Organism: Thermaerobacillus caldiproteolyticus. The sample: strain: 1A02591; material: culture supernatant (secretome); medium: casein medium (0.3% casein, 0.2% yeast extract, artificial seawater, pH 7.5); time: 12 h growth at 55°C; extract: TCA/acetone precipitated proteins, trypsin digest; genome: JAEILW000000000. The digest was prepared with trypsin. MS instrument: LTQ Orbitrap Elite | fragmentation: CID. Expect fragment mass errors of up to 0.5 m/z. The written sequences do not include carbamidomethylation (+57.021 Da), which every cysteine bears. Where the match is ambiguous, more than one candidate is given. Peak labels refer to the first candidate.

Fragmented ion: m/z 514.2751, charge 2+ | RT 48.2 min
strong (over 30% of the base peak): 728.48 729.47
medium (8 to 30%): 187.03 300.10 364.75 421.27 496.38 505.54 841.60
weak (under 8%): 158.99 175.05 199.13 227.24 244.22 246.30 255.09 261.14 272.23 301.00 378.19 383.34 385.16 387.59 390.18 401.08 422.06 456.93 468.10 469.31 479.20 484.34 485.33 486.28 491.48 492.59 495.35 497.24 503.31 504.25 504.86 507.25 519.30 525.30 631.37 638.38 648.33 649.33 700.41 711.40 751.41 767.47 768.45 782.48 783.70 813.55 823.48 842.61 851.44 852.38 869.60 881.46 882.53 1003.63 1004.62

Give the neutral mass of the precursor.
Multiplying (m/z − 1.00728) by 2 gives a neutral mass of 1026.536 Da.

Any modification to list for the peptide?
No, none.

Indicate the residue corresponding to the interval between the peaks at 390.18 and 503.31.
Observed difference: 113.13. Matching residue: leucine or isoleucine (L/I). Residue mass: 113.08.

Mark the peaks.
261.14 y(2)
390.18 y(3)
503.31 y(4)
728.48 y(6)
364.75 y(6)++
841.60 y(7)
421.27 y(7)++
187.03 b(2)
300.10 b(3)
525.30 b(5)
638.38 b(6)
767.47 b(7)
881.46 b(8)
244.22 y(2)-NH3
711.40 y(6)-NH3
823.48 y(7)-H2O
507.25 b(5)-H2O
272.23 a(3)
505.54 prec-H2O++
729.47 y(6) isotope
768.45 b(7) isotope
842.61 y(7) isotope

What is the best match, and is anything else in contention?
{"GELPQLENK": 0.99}

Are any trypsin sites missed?
There are none.

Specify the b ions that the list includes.
b2, b3, b5, b6, b7 and b8.

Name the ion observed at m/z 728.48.
The ion observed at m/z 728.48 is y(6). It represents the last 6 residues (PQLENK), charge 1+.

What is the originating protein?
2-oxoglutarate ferredoxin oxidoreductase subunit alpha (HNR31_003389, A0A7V9Z9W7), residues 392 to 400.